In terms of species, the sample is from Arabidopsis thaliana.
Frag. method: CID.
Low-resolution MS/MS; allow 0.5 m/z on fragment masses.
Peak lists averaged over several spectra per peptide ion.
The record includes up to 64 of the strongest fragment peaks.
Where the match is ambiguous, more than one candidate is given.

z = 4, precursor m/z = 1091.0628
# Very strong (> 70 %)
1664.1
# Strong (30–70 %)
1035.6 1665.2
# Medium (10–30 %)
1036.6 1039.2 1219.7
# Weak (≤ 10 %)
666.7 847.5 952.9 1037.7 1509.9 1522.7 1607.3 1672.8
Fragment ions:
y7	1035.6
y9	1219.7
b12	1509.9
b13	1672.8
b25^2+	1522.7
b27^2+	1607.3
b28^2+	1664.1
y7 M+1	1036.6
Match: (itraq8)-FVEGDTITGGDLYATVFENTLMNHLVALPPDAM(ox)GK(itraq8) - tentative, 60%